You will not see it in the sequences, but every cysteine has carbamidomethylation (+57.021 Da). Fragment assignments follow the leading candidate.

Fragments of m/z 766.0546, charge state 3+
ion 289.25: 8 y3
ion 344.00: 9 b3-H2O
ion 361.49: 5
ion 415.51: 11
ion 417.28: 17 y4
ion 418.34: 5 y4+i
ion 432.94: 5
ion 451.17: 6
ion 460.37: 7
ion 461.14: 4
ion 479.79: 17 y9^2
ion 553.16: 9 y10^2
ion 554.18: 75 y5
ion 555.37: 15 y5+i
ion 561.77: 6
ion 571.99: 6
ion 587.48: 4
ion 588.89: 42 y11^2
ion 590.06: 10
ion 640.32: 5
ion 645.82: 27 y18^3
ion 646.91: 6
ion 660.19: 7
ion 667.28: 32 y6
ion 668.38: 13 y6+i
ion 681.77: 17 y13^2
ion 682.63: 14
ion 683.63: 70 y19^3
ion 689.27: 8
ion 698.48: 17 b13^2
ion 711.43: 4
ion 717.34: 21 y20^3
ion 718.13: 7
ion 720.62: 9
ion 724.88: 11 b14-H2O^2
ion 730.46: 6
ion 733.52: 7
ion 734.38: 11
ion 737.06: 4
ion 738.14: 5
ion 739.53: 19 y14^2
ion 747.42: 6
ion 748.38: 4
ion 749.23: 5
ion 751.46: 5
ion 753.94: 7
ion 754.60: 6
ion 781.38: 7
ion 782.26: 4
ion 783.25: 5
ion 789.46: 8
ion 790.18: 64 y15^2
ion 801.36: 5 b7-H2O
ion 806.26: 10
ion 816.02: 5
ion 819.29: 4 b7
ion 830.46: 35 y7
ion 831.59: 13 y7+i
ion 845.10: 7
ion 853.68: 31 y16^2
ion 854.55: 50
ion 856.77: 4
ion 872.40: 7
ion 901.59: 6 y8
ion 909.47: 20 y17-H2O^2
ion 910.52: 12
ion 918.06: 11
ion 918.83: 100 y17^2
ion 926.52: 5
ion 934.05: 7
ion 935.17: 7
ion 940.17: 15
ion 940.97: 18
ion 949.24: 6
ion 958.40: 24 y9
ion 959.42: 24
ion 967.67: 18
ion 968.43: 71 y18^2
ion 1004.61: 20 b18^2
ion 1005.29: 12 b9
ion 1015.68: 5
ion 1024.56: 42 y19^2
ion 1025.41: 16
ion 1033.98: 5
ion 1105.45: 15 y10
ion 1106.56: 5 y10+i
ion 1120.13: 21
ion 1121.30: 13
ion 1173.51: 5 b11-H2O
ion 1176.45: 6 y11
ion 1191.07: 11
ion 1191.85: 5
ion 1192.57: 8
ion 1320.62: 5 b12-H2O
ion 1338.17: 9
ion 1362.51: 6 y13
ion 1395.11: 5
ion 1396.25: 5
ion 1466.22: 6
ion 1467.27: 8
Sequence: FTIVEKTDADAFGAYLHQGGR
Confidence in the match: 99%
Formula: C103H154N28O32
Precursor mass error: +5.9 ppm
Intensity explained: 63%
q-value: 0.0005
Source protein: Elongation factor Ts (tsf, A0A2T5IK99)
Protein positions: 141-161
Taxon: Trichococcus patagoniensis
Neutral mass: 2295.142 Da

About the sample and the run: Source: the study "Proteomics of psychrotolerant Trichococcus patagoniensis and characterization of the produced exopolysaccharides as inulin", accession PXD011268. The specimen is from Trichococcus patagoniensis. The sample: strain: DSM 18806T; material: cells; treatment: growth at 0 °C; extract: French press lysate, in-gel tryptic digest; fraction: gel slice c. Digestion protease: trypsin. Setup: LTQ Orbitrap, CID. Fragment tolerance: 0.5 m/z.